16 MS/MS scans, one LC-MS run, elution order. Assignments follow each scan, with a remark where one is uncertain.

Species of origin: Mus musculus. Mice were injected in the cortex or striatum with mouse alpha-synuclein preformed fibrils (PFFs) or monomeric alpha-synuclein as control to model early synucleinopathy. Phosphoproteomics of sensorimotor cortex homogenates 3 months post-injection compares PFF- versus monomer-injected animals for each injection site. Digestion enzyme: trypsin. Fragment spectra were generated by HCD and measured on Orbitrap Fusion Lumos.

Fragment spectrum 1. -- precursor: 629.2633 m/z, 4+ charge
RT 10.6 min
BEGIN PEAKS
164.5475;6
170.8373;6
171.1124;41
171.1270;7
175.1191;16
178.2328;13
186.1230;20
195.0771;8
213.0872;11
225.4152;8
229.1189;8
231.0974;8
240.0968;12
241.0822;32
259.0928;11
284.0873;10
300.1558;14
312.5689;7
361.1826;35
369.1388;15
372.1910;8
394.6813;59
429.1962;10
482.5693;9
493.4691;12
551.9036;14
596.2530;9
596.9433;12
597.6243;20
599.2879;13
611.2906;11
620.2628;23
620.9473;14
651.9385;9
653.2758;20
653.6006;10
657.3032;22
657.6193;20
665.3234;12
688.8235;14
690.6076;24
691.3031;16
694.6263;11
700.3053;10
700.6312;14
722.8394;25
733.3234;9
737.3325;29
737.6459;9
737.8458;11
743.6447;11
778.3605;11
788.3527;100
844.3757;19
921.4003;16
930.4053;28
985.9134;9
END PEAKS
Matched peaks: y1 at 175.1191; y3 at 361.1826; y6 at 620.2628; y7 at 691.3031; y8 at 788.3527; y8++ at 394.6813; b2 at 171.1124; b3 at 300.1558; b4 at 429.1962; y13-H3PO4++ at 665.3234; y14-H3PO4++ at 722.8394; y16-H3PO4++ at 844.3757; y18-H3PO4++ at 930.4053; internal-VE at 229.1189; internal-EE-CO at 231.0974; internal-EE-H2O at 241.0822; internal-EE at 259.0928
Proposed sequence: AVEEQGDDQDS(ph)EKSKPAGSDGER
How sure: 0.60
Close rivals: AVEEQGDDQDSEKS(ph)KPAGSDGER [0.40]
The peaks do not settle the modification site.

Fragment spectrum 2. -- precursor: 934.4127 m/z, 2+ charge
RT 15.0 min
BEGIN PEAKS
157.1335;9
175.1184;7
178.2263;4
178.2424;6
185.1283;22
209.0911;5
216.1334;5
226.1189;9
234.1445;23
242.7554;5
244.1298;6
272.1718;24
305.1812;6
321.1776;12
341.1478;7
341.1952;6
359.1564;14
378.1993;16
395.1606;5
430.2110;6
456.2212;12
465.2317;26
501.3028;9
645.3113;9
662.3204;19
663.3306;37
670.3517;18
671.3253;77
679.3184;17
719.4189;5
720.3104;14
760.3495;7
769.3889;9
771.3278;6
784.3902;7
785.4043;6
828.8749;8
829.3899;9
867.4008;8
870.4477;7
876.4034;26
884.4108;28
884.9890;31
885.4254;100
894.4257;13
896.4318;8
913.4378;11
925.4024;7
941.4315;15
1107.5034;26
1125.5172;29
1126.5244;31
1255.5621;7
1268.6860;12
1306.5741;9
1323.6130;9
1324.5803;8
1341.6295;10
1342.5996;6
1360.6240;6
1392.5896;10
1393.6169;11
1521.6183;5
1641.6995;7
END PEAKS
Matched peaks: y2 at 234.1445; y3 at 321.1776; y4 at 378.1993; y5 at 465.2317; y7 at 663.3306; y14++ at 720.3104; b2 at 185.1283; b7 at 769.3889; b8 at 884.4108; b9 at 941.4315; y2-H2O at 216.1334; y14-H3PO4 at 1341.6295; y14-H3PO4++ at 671.3253; y17-H3PO4++ at 828.8749; b11-H3PO4 at 1107.5034; a2 at 157.1335; a9 at 913.4378; precursor-H3PO4++ at 885.4254; precursor-H2O++ at 925.4024; internal-PSR at 341.1952; internal-DPSR at 456.2212
Proposed sequence: IAEDPSRDGPS(ph)PTSGSSK
How sure: 0.95
Close rivals: none close
Molecular formula: C72H119N22O34P

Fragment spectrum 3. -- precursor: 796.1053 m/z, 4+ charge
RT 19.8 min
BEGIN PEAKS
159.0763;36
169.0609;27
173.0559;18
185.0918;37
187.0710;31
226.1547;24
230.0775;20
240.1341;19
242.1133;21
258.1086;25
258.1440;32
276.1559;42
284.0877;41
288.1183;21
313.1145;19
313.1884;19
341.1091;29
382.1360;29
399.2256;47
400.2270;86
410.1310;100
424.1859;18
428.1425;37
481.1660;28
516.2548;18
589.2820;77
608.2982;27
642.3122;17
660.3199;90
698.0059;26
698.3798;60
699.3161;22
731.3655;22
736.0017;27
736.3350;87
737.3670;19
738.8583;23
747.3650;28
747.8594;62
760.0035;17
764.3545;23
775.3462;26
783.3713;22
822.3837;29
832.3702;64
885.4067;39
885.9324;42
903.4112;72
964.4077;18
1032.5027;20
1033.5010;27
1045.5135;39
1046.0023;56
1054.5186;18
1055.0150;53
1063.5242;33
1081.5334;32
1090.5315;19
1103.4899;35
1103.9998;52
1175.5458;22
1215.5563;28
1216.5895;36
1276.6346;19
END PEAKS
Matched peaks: y2 at 276.1559; y5 at 589.2820; y6 at 660.3199; y7 at 775.3462; y8 at 832.3702; y9 at 903.4112; y10++ at 516.2548; y12++ at 608.2982; y21++ at 1103.4899; y21+++ at 736.0017; y23+++ at 783.3713; b2 at 187.0710; y2-H2O at 258.1440; y6-H2O at 642.3122; y9-H2O at 885.4067; y15-NH3++ at 764.3545; y21-H3PO4++ at 1054.5186; b2-H2O at 169.0609; b3-H2O at 284.0877; b4-H2O at 341.1091; b5-H2O at 428.1425; a2 at 159.0763; internal-GDG at 230.0775; internal-AAP at 240.1341; internal-DAA at 258.1086; internal-TDA at 288.1183; internal-PSK at 313.1884; y21++ 13C at 1103.9998
Proposed sequence: EGDGSATTDAAPATS(ph)PKAEEPSKAGDAPSEEK
How sure: 0.60
Close rivals: EGDGSATTDAAPAT(ph)SPKAEEPSKAGDAPSEEK [0.10]; EGDGSATT(ph)DAAPATSPKAEEPSKAGDAPSEEK [0.05]; EGDGSAT(ph)TDAAPATSPKAEEPSKAGDAPSEEK [0.05]; other [0.20]
The peaks do not settle the modification site.

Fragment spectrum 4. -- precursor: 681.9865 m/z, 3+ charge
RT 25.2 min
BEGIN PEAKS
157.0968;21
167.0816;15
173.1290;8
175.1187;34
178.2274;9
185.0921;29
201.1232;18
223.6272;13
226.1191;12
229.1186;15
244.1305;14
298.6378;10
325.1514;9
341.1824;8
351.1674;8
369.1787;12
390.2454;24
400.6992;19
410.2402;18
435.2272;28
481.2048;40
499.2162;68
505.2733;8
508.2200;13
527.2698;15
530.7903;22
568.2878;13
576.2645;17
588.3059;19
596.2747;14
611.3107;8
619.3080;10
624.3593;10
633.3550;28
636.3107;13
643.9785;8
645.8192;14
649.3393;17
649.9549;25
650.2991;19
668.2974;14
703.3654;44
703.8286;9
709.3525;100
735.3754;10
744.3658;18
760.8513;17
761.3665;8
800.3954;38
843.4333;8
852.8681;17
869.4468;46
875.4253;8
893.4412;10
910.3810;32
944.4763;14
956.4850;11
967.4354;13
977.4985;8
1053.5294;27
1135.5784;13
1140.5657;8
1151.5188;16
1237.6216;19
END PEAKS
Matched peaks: y9++ at 481.2048; b2 at 185.0921; b4 at 369.1787; b12 at 1140.5657; y12-NH3++ at 650.2991; b2-H2O at 167.0816; b4-H2O at 351.1674; a2 at 157.0968; a4 at 341.1824
Proposed sequence: SPPSGSQSLLEGIMT(ph)ASSSK
How sure: 0.25
Close rivals: SPPSGSQSLLEGIMTASSS(ph)K [0.10]; SPPSGSQSLLEGIMTAS(ph)SSK [0.10]; SPPSGSQSLLEGIMTASS(ph)SK [0.10]; other [0.45]
The peaks do not settle the modification site.

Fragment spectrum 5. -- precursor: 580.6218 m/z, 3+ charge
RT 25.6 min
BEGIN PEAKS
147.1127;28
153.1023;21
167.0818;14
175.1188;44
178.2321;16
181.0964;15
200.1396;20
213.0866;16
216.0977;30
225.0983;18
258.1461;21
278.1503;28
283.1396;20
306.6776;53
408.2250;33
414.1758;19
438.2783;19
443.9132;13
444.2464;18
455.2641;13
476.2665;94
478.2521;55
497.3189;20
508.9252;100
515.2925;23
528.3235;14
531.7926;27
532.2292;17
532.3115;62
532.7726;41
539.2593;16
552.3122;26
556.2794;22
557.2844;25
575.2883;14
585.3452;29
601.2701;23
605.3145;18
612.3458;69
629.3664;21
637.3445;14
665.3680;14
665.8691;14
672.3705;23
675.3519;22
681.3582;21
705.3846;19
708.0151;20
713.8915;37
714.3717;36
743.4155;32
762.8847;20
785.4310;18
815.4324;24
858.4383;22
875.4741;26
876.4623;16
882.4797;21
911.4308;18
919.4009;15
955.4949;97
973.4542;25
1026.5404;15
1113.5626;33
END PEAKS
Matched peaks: y1 at 175.1188; y5 at 515.2925; y5++ at 258.1461; y6 at 612.3458; y6++ at 306.6776; y9 at 973.4542; y14++ at 762.8847; y14+++ at 508.9252; b2 at 216.0977; y7-H3PO4 at 681.3582; y9-H3PO4 at 875.4741; y13-H3PO4++ at 665.3680; y14-H3PO4++ at 713.8915; internal-PTQK at 455.2641; internal-PPTQK at 552.3122; y13-H3PO4++ 13C at 665.8691
Proposed sequence: TNPPTQKPPS(ph)PPVSGR
How sure: 0.90
Close rivals: none close
Molecular formula: C72H119N22O26P

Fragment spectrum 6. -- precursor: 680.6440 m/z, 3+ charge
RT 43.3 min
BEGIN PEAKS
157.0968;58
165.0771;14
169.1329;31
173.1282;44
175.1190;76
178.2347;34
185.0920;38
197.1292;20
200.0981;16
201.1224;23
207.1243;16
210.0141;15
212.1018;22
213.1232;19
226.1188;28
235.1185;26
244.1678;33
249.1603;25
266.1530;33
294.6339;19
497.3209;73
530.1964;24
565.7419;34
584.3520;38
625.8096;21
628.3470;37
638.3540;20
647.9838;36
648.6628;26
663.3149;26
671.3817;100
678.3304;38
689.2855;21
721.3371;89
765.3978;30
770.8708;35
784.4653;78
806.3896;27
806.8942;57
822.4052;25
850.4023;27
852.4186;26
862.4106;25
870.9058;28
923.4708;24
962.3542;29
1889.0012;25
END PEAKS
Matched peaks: y1 at 175.1190; y4 at 497.3209; y4++ at 249.1603; y5 at 584.3520; y6 at 671.3817; y7 at 784.4653; b2 at 185.0920; y12-H3PO4++ at 638.3540; y12-H2O++ at 678.3304; b9-H3PO4 at 962.3542; a2 at 157.0968; precursor-H3PO4+++ at 647.9838
Proposed sequence: SPSDLS(ph)PES(ph)PVLSSPPKR
How sure: 0.70
Close rivals: SPS(ph)DLSPES(ph)PVLSSPPKR [0.10]; other [0.20]
The peaks do not settle the modification site.

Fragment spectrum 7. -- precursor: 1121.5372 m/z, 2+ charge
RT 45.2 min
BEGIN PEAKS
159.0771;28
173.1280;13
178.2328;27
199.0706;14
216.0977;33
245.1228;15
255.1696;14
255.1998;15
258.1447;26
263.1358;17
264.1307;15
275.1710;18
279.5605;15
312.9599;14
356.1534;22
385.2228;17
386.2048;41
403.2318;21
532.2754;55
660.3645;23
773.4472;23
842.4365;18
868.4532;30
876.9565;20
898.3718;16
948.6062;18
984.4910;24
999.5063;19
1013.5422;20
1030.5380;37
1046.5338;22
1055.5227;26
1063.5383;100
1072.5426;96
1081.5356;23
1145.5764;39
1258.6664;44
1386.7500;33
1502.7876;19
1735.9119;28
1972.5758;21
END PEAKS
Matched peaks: y2 at 275.1710; y3 at 403.2318; y4 at 532.2754; y5 at 660.3645; y6 at 773.4472; y8 at 1030.5380; y9 at 1145.5764; y10 at 1258.6664; y11 at 1386.7500; b2 at 159.0771; y2-NH3 at 258.1447; y3-NH3 at 386.2048; y8-NH3 at 1013.5422; y14-H3PO4++ at 842.4365; b4-H2O at 356.1534; b10-H3PO4 at 999.5063; precursor-H3PO4++ at 1072.5426; internal-SQ at 216.0977
Proposed sequence: SASQSS(ph)LDKLDQELKEQQK
How sure: 0.45
Close rivals: SASQS(ph)SLDKLDQELKEQQK [0.30]; SAS(ph)QSSLDKLDQELKEQQK [0.20]
The peaks do not settle the modification site.

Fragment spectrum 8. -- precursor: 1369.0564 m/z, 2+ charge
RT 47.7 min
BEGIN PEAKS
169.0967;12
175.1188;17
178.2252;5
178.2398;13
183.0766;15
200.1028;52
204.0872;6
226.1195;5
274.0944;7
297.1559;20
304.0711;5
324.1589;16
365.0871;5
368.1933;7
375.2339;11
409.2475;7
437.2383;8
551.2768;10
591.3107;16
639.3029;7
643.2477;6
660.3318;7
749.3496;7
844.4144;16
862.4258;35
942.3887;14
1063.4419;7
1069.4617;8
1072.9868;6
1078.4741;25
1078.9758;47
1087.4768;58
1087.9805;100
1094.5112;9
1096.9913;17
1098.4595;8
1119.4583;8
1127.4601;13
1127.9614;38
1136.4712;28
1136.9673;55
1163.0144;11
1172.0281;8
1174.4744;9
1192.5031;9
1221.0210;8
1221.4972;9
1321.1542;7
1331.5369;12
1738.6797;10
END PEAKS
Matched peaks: y1 at 175.1188; y3 at 375.2339; y5 at 591.3107; y8 at 942.3887; b2 at 200.1028; b3 at 297.1559; b4 at 368.1933; y6-H3PO4 at 660.3318; y8-H3PO4 at 844.4144; y10-H3PO4 at 1094.5112; y10-H2O at 1174.4744; y20-H3PO4++ at 1136.4712; b2-NH3 at 183.0766; internal-PPEL at 437.2383; y20-H3PO4++ 13C at 1136.9673
Proposed sequence: AQPAPPELNSES(ph)EDYSPSS(ph)SETVR
How sure: 0.30
Close rivals: AQPAPPELNSESEDYS(ph)PSS(ph)SETVR [0.20]; AQPAPPELNS(ph)ESEDYSPSS(ph)SETVR [0.15]; AQPAPPELNSES(ph)EDYS(ph)PSSSETVR [0.05]; other [0.30]
The peaks do not settle the modification site.

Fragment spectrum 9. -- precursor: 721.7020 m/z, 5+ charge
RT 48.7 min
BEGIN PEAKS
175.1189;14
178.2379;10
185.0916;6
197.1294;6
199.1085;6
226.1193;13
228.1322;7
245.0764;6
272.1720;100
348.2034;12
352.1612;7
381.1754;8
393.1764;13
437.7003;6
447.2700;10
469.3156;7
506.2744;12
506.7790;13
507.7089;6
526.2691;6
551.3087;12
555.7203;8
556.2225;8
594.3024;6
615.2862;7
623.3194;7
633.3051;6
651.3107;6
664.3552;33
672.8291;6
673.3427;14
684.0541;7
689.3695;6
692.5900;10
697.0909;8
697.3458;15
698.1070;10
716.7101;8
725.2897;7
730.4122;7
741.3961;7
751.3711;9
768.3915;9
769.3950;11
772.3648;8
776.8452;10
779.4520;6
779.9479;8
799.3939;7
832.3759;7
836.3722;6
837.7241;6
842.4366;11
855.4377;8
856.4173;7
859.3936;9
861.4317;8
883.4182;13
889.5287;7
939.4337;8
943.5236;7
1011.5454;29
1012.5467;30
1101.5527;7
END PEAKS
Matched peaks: y1 at 175.1189; y2 at 272.1720; y5 at 623.3194; b4 at 469.3156; b8 at 889.5287; b10++ at 551.3087; b12++ at 664.3552; internal-VHD at 352.1612; internal-PVSHPD at 633.3051
Proposed sequence: KVQIPVSHPDPEPVS(ph)DNEDDSY(ph)DEEVHDPR
How sure: 0.25
Close rivals: KVQIPVSHPDPEPVSDNEDDS(ph)Y(ph)DEEVHDPR [0.20]; KVQIPVSHPDPEPVS(ph)DNEDDS(ph)YDEEVHDPR [0.15]; other [0.40]
The peaks do not settle the modification site.

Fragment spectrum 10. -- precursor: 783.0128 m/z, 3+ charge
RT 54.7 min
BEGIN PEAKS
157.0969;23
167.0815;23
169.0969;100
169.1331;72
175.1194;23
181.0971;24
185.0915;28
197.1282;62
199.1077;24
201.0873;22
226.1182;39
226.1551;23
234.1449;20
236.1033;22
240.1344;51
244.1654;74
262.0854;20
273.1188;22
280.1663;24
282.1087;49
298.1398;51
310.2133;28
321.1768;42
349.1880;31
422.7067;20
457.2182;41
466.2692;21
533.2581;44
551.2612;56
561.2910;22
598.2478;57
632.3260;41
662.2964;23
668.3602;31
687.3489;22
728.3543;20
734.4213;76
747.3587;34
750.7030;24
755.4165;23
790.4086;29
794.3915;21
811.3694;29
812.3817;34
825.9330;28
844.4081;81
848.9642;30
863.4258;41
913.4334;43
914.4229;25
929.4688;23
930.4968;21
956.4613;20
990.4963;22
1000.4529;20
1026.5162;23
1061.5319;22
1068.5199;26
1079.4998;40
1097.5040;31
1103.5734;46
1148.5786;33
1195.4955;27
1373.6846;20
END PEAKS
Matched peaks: y2 at 234.1449; y3 at 321.1768; y6 at 668.3602; y7 at 755.4165; y9 at 929.4688; y10 at 1026.5162; b5 at 551.2612; b7 at 811.3694
Proposed sequence: HQDGLPYIDDS(ph)PSSSPHLSSK
How sure: 0.55
Close rivals: HQDGLPY(ph)IDDSPSSSPHLSSK [0.35]
The peaks do not settle the modification site.

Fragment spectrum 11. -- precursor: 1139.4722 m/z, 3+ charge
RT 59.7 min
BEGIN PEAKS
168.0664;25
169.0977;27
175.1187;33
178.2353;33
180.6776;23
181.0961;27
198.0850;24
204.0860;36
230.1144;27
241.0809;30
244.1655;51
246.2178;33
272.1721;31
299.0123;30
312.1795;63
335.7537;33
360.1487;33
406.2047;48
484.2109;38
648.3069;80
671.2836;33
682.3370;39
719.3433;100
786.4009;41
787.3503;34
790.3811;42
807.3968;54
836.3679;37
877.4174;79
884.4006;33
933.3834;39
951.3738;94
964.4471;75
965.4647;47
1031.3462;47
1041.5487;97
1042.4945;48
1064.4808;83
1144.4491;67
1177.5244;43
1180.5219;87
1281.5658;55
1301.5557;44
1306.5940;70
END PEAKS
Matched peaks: y1 at 175.1187; y4 at 406.2047; y7 at 648.3069; y8 at 719.3433; y9 at 790.3811; y10 at 877.4174; y11 at 964.4471; y13 at 1180.5219; y14 at 1281.5658; b9 at 951.3738; b12 at 1306.5940; internal-TQ at 230.1144
Proposed sequence: RGSDASDFDLLETQS(ph)AC(cam)SDTSESSAAGGQGSSR
How sure: 0.25
Close rivals: RGSDASDFDLLETQSAC(cam)S(ph)DTSESSAAGGQGSSR [0.20]; RGSDAS(ph)DFDLLETQSAC(cam)SDTSESSAAGGQGSSR [0.20]; RGS(ph)DASDFDLLETQSAC(cam)SDTSESSAAGGQGSSR [0.10]; other [0.25]
The peaks do not settle the modification site.

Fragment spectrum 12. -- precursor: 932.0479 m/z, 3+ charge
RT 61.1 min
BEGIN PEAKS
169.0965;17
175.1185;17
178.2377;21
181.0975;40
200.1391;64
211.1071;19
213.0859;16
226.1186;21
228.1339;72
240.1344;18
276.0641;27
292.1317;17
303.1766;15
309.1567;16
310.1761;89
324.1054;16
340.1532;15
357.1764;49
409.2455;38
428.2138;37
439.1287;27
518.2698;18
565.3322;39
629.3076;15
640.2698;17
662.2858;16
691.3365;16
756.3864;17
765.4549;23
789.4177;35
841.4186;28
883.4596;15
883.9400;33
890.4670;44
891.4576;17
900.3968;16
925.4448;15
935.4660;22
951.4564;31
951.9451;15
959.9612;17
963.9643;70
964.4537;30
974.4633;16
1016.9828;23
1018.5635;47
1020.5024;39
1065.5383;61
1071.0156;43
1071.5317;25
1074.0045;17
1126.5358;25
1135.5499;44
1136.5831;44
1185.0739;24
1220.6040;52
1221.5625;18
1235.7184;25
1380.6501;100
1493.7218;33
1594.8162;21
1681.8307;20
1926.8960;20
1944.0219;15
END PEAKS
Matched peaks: y2 at 310.1761; y3 at 409.2455; y5 at 565.3322; y7 at 765.4549; y10 at 1065.5383; y11 at 1136.5831; b3 at 292.1317; y17-H3PO4++ at 925.4448
Proposed sequence: GAYC(cam)DLS(ph)S(ph)EEEEKAGNESLGVVYK
How sure: 0.85
Close rivals: other [0.15]
Molecular formula: C111H174N28O50P2S
Apparently also in the isolation window: NLEAVETLGSTSTIC(cam)SDKTGTLTQNR [z=3] - y1 at 175.1185; b2 at 228.1339; b3 at 357.1764; b4 at 428.2138; y4 at 518.2698; y7 at 789.4177; y8 at 890.4670; y9 at 1018.5635; y12 at 1380.6501

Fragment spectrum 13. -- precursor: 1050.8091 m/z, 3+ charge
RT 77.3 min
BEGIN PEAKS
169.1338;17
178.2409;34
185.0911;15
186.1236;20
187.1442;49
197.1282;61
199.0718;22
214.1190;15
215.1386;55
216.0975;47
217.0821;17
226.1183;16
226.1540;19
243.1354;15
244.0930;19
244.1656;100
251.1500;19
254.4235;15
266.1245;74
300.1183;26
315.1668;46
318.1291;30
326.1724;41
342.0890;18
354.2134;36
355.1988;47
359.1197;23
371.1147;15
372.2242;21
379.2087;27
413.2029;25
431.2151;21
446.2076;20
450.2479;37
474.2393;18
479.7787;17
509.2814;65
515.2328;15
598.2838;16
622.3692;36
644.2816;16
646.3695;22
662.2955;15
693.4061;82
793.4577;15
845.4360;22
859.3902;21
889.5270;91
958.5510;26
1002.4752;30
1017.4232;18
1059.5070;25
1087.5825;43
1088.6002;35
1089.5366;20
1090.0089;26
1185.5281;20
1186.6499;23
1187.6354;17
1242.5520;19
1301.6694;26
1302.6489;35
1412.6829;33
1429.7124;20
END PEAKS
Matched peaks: y2 at 244.1656; y3 at 372.2242; y4 at 509.2814; y5 at 622.3692; y6 at 693.4061; y8 at 889.5270; b2 at 215.1386; b4 at 431.2151; y2-H2O at 226.1540; y3-H2O at 354.2134; y3-NH3 at 355.1988; y9-H3PO4 at 958.5510; y9-H3PO4++ at 479.7787; y10-H3PO4 at 1087.5825; y11-H3PO4 at 1186.6499; b2-H2O at 197.1282; b3-H2O at 326.1724; b4-H2O at 413.2029; b8-NH3 at 859.3902; a2 at 187.1442; internal-NV-CO at 186.1236; internal-ES-H2O at 199.0718; internal-NV at 214.1190; internal-TN at 216.0975; internal-ES at 217.0821; internal-QP at 226.1183; internal-LE at 243.1354; internal-DQ at 244.0930; internal-IH at 251.1500; internal-HQ at 266.1245; internal-TES-H2O at 300.1183; internal-TNV at 315.1668; internal-TES at 318.1291; internal-DQD at 359.1197; internal-IHQ at 379.2087; internal-MTNV at 446.2076; internal-AIHQ at 450.2479; internal-PVAIHQ at 646.3695
Proposed sequence: LTESMTNVLEGDSMDQDVES(ph)PVAIHQPK
How sure: 0.90
Close rivals: none close
Molecular formula: C128H209N34O52PS2

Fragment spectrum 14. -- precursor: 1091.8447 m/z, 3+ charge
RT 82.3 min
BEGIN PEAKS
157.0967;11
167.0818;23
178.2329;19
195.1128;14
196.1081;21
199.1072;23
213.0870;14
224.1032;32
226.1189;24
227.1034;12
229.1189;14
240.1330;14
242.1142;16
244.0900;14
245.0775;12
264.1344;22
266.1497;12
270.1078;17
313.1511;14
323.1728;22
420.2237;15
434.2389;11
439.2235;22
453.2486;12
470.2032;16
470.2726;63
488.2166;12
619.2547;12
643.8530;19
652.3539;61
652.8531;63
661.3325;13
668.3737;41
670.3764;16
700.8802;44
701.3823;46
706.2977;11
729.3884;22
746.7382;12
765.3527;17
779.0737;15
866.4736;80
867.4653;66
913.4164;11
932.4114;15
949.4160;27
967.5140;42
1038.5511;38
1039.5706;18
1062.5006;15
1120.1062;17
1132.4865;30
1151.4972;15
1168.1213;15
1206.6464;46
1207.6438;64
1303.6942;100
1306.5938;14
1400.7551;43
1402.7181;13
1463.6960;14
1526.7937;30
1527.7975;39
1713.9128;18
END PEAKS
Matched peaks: y4 at 470.2726; y6 at 668.3737; y8 at 866.4736; y9 at 967.5140; y10 at 1038.5511; y12 at 1206.6464; y13 at 1303.6942; y13++ at 652.3539; y14 at 1400.7551; y14++ at 700.8802; b3 at 242.1142; b4 at 313.1511; b10 at 949.4160; y4-NH3 at 453.2486; y16-H3PO4 at 1526.7937; b2-H2O at 167.0818; b3-H2O at 224.1032; a2 at 157.0967; internal-PP at 195.1128; internal-TP at 199.1072; internal-PGA at 226.1189; internal-PAA at 240.1330; internal-PPA at 266.1497; internal-PPPAA at 434.2389; internal-PGAFD at 488.2166; internal-PGAFDM at 619.2547; y13++ 13C at 652.8531; y14++ 13C at 701.3823; y12 13C at 1207.6438; y16-H3PO4 13C at 1527.7975
Proposed sequence: SPGAFDMSGVGGSLAESVGS(ph)PPPAATPTPTPPTR
How sure: 0.60
Close rivals: SPGAFDMSGVGGS(ph)LAESVGSPPPAATPTPTPPTR [0.10]; SPGAFDMSGVGGSLAES(ph)VGSPPPAATPTPTPPTR [0.10]; SPGAFDMS(ph)GVGGSLAESVGSPPPAATPTPTPPTR [0.05]
The peaks do not settle the modification site.

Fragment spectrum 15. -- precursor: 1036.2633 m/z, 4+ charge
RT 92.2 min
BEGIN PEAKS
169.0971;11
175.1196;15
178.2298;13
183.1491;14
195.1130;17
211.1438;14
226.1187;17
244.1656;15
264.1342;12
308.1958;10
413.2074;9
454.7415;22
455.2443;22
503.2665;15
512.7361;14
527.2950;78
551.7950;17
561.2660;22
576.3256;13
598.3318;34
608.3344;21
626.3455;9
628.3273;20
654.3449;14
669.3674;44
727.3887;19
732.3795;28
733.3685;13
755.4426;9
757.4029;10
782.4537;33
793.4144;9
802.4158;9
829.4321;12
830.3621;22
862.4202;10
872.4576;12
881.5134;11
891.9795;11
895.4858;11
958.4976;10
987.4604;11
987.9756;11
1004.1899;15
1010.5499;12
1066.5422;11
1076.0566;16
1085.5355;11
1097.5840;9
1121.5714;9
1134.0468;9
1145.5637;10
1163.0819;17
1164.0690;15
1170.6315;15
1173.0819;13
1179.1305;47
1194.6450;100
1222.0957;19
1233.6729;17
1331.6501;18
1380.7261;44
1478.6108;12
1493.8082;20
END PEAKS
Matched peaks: y1 at 175.1196; y5 at 527.2950; y6 at 598.3318; y7 at 669.3674; y8 at 782.4537; y9 at 881.5134; y10 at 1010.5499; y11 at 1097.5840; y12 at 1194.6450; y13 at 1380.7261; y14 at 1493.8082; y20++ at 1085.5355; y21++ at 1134.0468; b7 at 830.3621; b9++ at 512.7361; b10++ at 561.2660; b12 at 1331.6501; y4-NH3 at 413.2074; b7-H3PO4 at 732.3795; b8-H3PO4 at 829.4321; b12-H3PO4 at 1233.6729; internal-AP at 169.0971; internal-PL-CO at 183.1491; internal-PP at 195.1130; internal-PL at 211.1438; internal-PQ at 226.1187; internal-PPL at 308.1958; internal-PPRPQ at 576.3256
Proposed sequence: SS(ph)PPRPQPPPPLLGTVSSPSSS(ph)PTHLWPSEVIAAPPSAR
How sure: 0.25
Close rivals: SS(ph)PPRPQPPPPLLGTVSSPSS(ph)SPTHLWPSEVIAAPPSAR [0.20]; SS(ph)PPRPQPPPPLLGTVSSPS(ph)SSPTHLWPSEVIAAPPSAR [0.15]; SS(ph)PPRPQPPPPLLGTVSS(ph)PSSSPTHLWPSEVIAAPPSAR [0.10]; other [0.30]
The peaks do not settle the modification site.

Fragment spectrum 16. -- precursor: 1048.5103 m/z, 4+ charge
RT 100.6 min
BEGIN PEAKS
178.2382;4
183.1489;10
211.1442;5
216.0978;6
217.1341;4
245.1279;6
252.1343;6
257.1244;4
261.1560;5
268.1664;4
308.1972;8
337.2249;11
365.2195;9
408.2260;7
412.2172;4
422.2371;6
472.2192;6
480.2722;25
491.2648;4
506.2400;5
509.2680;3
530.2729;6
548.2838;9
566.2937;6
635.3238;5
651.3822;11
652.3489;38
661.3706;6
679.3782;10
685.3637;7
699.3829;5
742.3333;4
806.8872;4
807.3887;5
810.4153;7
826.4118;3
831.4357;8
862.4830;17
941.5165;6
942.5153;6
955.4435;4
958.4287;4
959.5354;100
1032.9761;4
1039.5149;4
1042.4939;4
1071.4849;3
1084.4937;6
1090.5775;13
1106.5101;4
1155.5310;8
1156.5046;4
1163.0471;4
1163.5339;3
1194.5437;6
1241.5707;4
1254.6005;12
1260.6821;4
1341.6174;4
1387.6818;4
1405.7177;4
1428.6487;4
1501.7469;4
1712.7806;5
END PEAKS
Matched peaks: y2 at 261.1560; y3 at 408.2260; y5 at 652.3489; y7 at 862.4830; y8 at 959.5354; y8++ at 480.2722; y9 at 1090.5775; y11 at 1260.6821; y18++ at 941.5165; b2 at 216.0978; b4 at 472.2192; b7 at 826.4118; b8 at 955.4435; b9 at 1084.4937; b10 at 1155.5310; b11 at 1254.6005; b12 at 1341.6174; b13 at 1428.6487; y5-NH3 at 635.3238; y8-NH3 at 942.5153; b16-H3PO4 at 1712.7806; b21-H3PO4++ at 1106.5101; b22-H3PO4++ at 1163.0471; internal-IP-CO at 183.1489; internal-IP at 211.1442; internal-PF-CO at 217.1341; internal-PF at 245.1279; internal-PGP at 252.1343; internal-QQ at 257.1244; internal-IPG at 268.1664; internal-PPL at 308.1972; internal-IPGP at 365.2195; internal-PLGSG at 412.2172; internal-PGPLG at 422.2371; internal-PFFN at 506.2400; internal-PPLPFF at 699.3829
Proposed sequence: SQQQKPEEEAVSSSQS(ph)PTATEIPGPLGSGLMPPLPFFNK
How sure: 0.65
Close rivals: SQQQKPEEEAVSSS(ph)QSPTATEIPGPLGSGLMPPLPFFNK [0.20]; SQQQKPEEEAVSS(ph)SQSPTATEIPGPLGSGLMPPLPFFNK [0.05]
The peaks do not settle the modification site.